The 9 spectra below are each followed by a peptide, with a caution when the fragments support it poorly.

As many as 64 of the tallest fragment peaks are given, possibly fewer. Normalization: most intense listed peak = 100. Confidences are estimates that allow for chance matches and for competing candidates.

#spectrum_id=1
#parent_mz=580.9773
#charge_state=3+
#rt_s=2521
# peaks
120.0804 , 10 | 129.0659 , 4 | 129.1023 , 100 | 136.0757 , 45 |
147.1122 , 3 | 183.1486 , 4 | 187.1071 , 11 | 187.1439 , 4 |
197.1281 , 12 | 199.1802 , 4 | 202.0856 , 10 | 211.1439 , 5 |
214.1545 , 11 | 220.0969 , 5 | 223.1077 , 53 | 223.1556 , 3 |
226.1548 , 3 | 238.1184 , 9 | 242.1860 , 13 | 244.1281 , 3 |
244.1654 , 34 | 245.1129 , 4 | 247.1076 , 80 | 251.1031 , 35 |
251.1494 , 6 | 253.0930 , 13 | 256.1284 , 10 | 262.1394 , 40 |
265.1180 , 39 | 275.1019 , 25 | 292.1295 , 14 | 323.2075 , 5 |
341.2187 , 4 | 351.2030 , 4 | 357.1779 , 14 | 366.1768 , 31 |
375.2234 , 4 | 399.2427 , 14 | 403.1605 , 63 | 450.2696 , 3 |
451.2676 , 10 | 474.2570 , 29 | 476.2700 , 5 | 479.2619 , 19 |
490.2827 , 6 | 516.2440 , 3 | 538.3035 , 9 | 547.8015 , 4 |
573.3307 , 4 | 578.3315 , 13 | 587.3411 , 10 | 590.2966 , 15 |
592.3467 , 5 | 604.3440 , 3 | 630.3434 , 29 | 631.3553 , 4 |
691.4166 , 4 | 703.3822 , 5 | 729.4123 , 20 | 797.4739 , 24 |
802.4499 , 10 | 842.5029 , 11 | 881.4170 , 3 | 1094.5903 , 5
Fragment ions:
mz,ion
262.1394,y(2) +KD
375.2234,y(3) +L
476.2700,y(4) +T
573.3307,y(5) +P
630.3434,y(6) +G
729.4123,y(7) +V
842.5029,y(8) +L
490.2827,y(9)^2+ +H
1094.5903,y(10) +D
547.8015,y(10)^2+
604.3440,y(11)^2+ +I
244.1281,y(2)-H2O
245.1129,y(2)-NH3
275.1019,b(2)-H2O
403.1605,b(3)-H2O
516.2440,b(4)-H2O
881.4170,b(7)-H2O
265.1180,a(2)
238.1184,int(GPT-H2O)
256.1284,int(GPT)
366.1768,int(IDH)
479.2619,int(IIDH)
136.0757,imm. Y
ID: EYQIIDHLVGPTLKD
Certainty: 99%
Competing matches: none close
Calculated monoisotopic mass: 1739.9094 Da
Matched intensity: 38%
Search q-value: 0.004
Cleavage: one end was not made by the enzyme

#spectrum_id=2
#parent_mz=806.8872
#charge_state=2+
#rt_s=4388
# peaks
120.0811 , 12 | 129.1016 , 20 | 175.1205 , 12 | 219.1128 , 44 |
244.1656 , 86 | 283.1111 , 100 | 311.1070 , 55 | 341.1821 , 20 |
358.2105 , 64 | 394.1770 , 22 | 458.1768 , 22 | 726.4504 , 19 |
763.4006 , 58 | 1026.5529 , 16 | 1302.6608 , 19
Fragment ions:
mz,ion
244.1656,y(2) +PK
358.2105,y(3) +N
726.4504,y(7)
1026.5529,y(10) +DNA
1302.6608,y(12) +FE
311.1070,b(2) +M[Oxidation]Y
458.1768,b(3) +F
129.1016,y(1)-H2O
341.1821,y(3)-NH3
394.1770,b(3)-CH4SO
283.1111,a(2)
120.0811,imm. F
ID: M[Oxidation]YFEDNAGVIVNPK
Certainty: 90%
Competing matches: none close
Calculated monoisotopic mass: 1611.7603 Da
Matched intensity: 80%
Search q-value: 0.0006
Cleavage: one end was not made by the enzyme

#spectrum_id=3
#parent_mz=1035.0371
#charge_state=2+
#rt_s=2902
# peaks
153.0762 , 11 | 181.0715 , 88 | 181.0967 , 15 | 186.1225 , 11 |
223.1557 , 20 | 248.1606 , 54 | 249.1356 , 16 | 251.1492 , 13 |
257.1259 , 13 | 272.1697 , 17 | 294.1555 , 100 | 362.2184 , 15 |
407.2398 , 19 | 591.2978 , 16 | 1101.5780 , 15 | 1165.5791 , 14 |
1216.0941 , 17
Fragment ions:
mz,ion
248.1606,y(2) +TK
591.2978,y(5) +DLD
1165.5791,y(10)
181.0715,b(1) +[Carbamyl]-H
294.1555,b(2) +I
407.2398,b(3) +L
1101.5780,y(10)-CH4SO
153.0762,a(1)
257.1259,int(QQ)
ID: [Carbamyl]-HILQQLQTM[Oxidation]NIVDLDTK
Certainty: 40%
Competing matches: none close

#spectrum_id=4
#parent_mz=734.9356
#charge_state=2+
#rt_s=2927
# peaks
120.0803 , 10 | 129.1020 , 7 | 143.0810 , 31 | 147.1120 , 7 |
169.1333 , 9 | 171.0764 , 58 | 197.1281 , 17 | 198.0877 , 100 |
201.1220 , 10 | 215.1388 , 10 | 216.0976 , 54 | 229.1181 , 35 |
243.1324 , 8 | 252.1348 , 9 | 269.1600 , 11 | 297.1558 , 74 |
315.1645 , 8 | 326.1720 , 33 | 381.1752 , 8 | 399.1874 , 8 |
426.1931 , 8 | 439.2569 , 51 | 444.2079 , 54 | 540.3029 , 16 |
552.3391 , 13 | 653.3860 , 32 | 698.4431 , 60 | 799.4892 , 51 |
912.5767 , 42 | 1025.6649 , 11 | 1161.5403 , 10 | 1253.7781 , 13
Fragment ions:
mz,ion
147.1120,y(1) +K
698.4431,y(6)
799.4892,y(7) +T
912.5767,y(8) +I
1025.6649,y(9) +I
1253.7781,y(11) +VE
216.0976,b(2) +[Carbamidomethyl]-GT
315.1645,b(3) +V
444.2079,b(4) +E
129.1020,y(1)-H2O
198.0877,b(2)-H2O
297.1558,b(3)-H2O
426.1931,b(4)-H2O
169.1333,int(PV-CO)
197.1281,int(PV)
201.1220,int(TV)
215.1388,int(IT)
229.1181,int(VE)
243.1324,int(EI)
326.1720,int(PVE)
439.2569,int(PVEL)
552.3391,int(PVELI)
ID: [Carbamidomethyl]-GTVEIITPVELIK
Certainty: 65%
Competing matches: none close

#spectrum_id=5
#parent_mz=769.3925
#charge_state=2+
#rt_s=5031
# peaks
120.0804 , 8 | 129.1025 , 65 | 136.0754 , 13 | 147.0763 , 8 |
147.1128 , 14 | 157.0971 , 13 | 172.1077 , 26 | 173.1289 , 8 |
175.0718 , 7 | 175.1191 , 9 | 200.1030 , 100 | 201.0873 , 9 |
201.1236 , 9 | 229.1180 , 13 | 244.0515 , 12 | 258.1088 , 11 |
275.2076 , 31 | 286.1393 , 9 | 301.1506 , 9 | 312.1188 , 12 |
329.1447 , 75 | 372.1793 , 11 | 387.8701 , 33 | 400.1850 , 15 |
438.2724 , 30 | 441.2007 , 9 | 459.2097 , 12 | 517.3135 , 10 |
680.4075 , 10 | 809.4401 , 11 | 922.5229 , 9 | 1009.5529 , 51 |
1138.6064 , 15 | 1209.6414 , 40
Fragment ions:
mz,ion
147.1128,y(1) +K
275.2076,y(2) +K
438.2724,y(3) +Y
680.4075,y(5) +EL
809.4401,y(6) +E
922.5229,y(7) +I
1009.5529,y(8) +S
1138.6064,y(9) +E
1209.6414,y(10) +A
200.1030,b(2) +[Carbamyl]-GV
329.1447,b(3) +E
400.1850,b(4) +A
129.1025,y(1)-H2O
172.1077,a(2)
301.1506,a(3)
173.1289,int(SI-CO)
201.0873,int(EA)
201.1236,int(SI)
229.1180,int(VE)
372.1793,int(IEE)
459.2097,int(ESIE)
136.0754,imm. Y
ID: [Carbamyl]-GVEAESIEELYKK
Certainty: 85%
Competing matches: none close
Calculated monoisotopic mass: 1536.7672 Da
Matched intensity: 80%
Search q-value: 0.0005

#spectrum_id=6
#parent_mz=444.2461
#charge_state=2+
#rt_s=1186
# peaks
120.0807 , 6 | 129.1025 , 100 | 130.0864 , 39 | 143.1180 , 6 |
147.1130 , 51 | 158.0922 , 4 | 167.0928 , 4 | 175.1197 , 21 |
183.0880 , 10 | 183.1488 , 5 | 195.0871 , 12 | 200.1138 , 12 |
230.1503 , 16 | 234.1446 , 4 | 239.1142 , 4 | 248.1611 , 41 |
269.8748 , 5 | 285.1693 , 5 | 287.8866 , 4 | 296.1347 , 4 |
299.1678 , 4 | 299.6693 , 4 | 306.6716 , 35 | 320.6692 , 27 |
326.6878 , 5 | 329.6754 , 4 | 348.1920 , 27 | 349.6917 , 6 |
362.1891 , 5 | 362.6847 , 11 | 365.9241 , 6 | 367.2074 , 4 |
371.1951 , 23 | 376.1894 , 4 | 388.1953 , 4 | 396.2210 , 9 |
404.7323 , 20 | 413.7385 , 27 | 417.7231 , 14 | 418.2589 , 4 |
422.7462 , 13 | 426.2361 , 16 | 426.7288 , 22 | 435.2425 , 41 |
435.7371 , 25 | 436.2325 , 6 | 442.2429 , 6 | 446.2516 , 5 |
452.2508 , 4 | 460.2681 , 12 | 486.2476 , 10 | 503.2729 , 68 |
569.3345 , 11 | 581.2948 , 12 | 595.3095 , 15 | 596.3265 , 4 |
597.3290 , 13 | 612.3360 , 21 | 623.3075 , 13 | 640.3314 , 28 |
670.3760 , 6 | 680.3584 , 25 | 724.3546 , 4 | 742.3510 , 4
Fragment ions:
mz,ion
147.1130,y(1) +K
248.1611,y(2) +T
442.2429,y(4) +GH
200.1138,b(1) +[Carbamyl]-R
446.2516,b(3) +FV
503.2729,b(4) +G
640.3314,b(5) +H
320.6692,b(5)^2+
371.1951,b(6)^2+ +T
129.1025,y(1)-H2O
130.0864,y(1)-NH3
230.1503,y(2)-H2O
367.2074,y(3)-H2O
486.2476,b(4)-NH3
623.3075,b(5)-NH3
724.3546,b(6)-NH3
362.1891,b(6)-H2O^2+
362.6847,b(6)-NH3^2+
418.2589,a(3)
612.3360,a(5)
435.2425,precursor-H2O^2+
435.7371,precursor-NH3^2+
167.0928,int(GH-CO)
195.0871,int(GH)
239.1142,int(HT)
296.1347,int(GHT)
120.0807,imm. F
ID: [Carbamyl]-RFVGHTK
Certainty: 90%
Competing matches: none close
Calculated monoisotopic mass: 886.4773 Da
Matched intensity: 60%
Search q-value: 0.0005

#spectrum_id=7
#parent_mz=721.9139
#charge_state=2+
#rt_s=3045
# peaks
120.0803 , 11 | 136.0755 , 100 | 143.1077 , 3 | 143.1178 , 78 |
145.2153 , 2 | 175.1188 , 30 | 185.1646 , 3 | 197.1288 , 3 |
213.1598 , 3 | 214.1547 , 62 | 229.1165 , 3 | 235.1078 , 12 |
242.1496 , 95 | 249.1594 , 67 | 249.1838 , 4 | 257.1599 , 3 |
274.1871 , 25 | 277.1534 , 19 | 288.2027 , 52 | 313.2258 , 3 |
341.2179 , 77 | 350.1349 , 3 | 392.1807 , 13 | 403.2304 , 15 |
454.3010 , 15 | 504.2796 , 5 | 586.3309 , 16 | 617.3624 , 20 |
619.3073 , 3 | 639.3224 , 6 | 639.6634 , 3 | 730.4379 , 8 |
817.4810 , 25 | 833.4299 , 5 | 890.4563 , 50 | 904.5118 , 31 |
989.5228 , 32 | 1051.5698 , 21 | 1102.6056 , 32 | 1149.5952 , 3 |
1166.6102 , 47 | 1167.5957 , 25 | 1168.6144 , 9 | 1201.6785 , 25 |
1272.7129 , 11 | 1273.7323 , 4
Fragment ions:
mz,ion
175.1188,y(1) +R
288.2027,y(2) +L
403.2304,y(3) +D
619.3073,y(5) +TD
833.4299,y(7) +TI
890.4563,y(8) +G
989.5228,y(9) +V
1102.6056,y(10) +L
1201.6785,y(11) +V
1272.7129,y(12) +A
242.1496,b(2) +[Carbamidomethyl]-IA
341.2179,b(3) +V
454.3010,b(4) +L
143.1178,a(1)
214.1547,a(2)
313.2258,a(3)
185.1646,int(VL-CO)
213.1598,int(VL)
229.1165,int(DL)
ID: [Carbamidomethyl]-IAVLVGTITDDLR
Certainty: 85%
Competing matches: none close
Calculated monoisotopic mass: 1441.8140 Da
Matched intensity: 55%
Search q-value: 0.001

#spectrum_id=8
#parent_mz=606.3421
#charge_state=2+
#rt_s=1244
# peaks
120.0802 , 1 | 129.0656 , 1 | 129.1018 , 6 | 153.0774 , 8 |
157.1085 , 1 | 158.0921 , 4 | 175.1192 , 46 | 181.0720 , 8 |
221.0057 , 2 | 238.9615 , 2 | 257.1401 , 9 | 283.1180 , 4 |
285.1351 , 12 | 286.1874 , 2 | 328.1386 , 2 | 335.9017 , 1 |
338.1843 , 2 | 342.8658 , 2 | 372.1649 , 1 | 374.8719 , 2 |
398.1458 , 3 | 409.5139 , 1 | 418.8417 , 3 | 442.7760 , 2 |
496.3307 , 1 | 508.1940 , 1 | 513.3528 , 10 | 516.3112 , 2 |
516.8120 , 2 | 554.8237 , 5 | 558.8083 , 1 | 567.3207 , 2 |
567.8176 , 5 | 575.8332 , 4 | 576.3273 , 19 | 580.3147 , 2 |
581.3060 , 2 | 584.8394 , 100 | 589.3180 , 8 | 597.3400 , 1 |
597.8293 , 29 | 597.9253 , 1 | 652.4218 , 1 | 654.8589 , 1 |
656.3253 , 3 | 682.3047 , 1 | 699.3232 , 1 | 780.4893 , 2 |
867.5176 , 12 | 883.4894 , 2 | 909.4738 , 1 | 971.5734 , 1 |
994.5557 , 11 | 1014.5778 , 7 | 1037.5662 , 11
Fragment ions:
mz,ion
175.1192,y(1) +R
513.3528,y(4) +PIK
442.7760,y(7)^2+ +SQR
516.3112,y(8)^2+ +F
181.0720,b(1) +[Carbamyl]-H
328.1386,b(2) +F
909.4738,b(7)
1037.5662,b(8) +K
157.1085,y(1)-H2O
158.0921,y(1)-NH3
286.1874,y(2)-NH3
496.3307,y(4)-NH3
652.4218,y(5)-NH3
780.4893,y(6)-NH3
867.5176,y(7)-NH3
1014.5778,y(8)-NH3
682.3047,b(5)-NH3
153.0774,a(1)
597.3400,precursor-H2O^2+
597.8293,precursor-NH3^2+
120.0802,imm. F
516.8120,y(8)^2+ iso1
ID: [Carbamyl]-HFSQRPIKR
Certainty: 90%
Competing matches: none close
Calculated monoisotopic mass: 1210.6683 Da
Matched intensity: 41%
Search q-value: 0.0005

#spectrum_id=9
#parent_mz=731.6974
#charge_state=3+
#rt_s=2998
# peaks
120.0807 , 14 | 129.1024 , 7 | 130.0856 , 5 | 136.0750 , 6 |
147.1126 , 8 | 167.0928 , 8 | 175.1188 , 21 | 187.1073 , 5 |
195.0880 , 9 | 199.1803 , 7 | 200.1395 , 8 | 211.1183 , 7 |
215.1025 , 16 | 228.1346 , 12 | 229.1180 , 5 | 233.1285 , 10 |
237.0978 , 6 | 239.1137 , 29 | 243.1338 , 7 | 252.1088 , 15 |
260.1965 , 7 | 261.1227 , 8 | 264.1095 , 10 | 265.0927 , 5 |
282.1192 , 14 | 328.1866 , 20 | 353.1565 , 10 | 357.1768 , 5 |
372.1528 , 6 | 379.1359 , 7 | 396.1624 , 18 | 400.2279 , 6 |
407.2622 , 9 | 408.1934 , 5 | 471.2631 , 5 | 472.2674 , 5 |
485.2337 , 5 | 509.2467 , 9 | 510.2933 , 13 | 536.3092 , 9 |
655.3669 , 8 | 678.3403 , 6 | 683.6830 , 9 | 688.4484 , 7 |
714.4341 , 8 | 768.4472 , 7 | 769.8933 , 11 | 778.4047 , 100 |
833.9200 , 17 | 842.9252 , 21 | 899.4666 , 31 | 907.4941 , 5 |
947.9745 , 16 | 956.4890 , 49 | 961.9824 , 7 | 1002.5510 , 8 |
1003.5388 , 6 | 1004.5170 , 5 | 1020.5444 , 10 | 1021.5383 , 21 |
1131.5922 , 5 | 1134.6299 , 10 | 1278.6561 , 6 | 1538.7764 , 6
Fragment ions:
mz,ion
175.1188,y(1) +R
510.2933,y(8)^2+
778.4047,y(12)^2+
842.9252,y(13)^2+ +E
899.4666,y(14)^2+ +L
956.4890,y(15)^2+ +N
683.6830,y(16)^3+ +H
282.1192,b(2) +[Carbamyl]-TH
396.1624,b(3) +N
509.2467,b(4) +L
655.3669,y(5)-NH3
328.1866,y(5)-NH3^2+
768.4472,y(6)-NH3
1002.5510,y(8)-NH3
1131.5922,y(9)-NH3
1278.6561,y(10)-NH3
1538.7764,y(12)-NH3
769.8933,y(12)-NH3^2+
833.9200,y(13)-H2O^2+
947.9745,y(15)-NH3^2+
264.1095,b(2)-H2O
379.1359,b(3)-NH3
200.1395,int(NL-CO)
228.1346,int(NL)
233.1285,int(PY-CO)
243.1338,int(LE)
252.1088,int(HN)
261.1227,int(PY)
357.1768,int(NLE)
408.1934,int(PYF)
120.0807,imm. F
136.0750,imm. Y
ID: [Carbamyl]-THNLEPYFESFINNLRR
Certainty: 40%
Competing matches: none close

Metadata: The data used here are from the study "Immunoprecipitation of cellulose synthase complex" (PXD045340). The sample was obtained from Arabidopsis thaliana. Sample conditions: material: seedlings; genotype: expressing LTi6b-GFP; treatment: control bait LTi6b-GFP; time: 10 days old; extract: GFP-Trap immunoprecipitation, on-bead trypsin digest. Cleavage enzyme: trypsin. Fragment spectra were generated by HCD and measured on Q Exactive.